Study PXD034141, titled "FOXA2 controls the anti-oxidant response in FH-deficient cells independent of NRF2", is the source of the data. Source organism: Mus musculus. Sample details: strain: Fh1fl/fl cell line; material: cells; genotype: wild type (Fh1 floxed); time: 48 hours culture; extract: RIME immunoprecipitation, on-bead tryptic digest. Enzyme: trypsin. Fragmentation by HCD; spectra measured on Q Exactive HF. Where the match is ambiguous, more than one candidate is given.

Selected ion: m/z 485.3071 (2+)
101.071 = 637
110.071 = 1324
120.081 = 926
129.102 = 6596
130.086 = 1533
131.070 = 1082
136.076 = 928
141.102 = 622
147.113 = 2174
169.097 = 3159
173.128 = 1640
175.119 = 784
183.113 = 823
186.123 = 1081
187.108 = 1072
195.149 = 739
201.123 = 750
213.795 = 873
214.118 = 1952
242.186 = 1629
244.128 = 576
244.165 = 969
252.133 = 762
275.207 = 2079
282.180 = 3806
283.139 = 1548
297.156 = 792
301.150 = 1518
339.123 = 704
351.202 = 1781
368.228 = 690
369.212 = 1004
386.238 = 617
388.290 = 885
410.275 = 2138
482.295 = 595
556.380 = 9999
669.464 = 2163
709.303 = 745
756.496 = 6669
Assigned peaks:
mz,ion
147.113,y1 +K
275.207,y2 +K
388.290,y3 +L
556.380,y5 +PA
669.464,y6 +L
756.496,y7 +S
214.118,b3 +GGV
301.150,b4 +S
129.102,y1-H2O
130.086,y1-NH3
283.139,b4-H2O
186.123,a3
141.102,internal PA-CO
169.097,internal PA
173.128,internal SL-CO
183.113,internal SL-H2O
187.108,internal VS
201.123,internal SL
242.186,internal LK
244.128,internal GVS
282.180,internal LPA
369.212,internal SLPA
410.275,internal PALK
Top candidate: GGVSLPALKK
ID confidence: 99%
Close rivals: none
Modifications: none; Calculated monoisotopic mass: 968.6019 Da; Precursor error: -2.3 ppm; Intensity explained: 79%; Bonds covered: 6 of 9